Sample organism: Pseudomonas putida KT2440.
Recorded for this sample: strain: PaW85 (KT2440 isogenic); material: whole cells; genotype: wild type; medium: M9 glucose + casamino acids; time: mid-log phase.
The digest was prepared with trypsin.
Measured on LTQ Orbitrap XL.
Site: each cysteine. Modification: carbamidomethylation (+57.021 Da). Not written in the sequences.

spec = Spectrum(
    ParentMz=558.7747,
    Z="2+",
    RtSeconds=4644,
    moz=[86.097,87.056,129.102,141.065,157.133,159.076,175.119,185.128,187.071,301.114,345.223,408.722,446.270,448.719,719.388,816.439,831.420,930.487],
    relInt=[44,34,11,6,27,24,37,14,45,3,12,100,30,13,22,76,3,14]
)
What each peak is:
- y1+, 175.119
- y3+, 345.223
- y4+, 446.270
- y6+, 719.388
- y7+, 816.439
- y7++, 408.722
- y8+, 930.487
- b2+, 187.071
- b3+, 301.114
- a2+, 159.076
- imm. L/I, 86.097
- imm. N, 87.056
Candidate: GENPCITGIR
Posterior probability: 0.99
Modifications: only the fixed ones
Monoisotopic mass: 1115.5393 Da
Precursor mass error: -4.0 ppm
Backbone bonds with an ion: 6 of 9
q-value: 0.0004
Protein: GTP cyclohydrolase 1 type 2 homolog (ybgI, Q88NB0)
Stretches of unproven order: G1-E2, C5-I6, G8-I9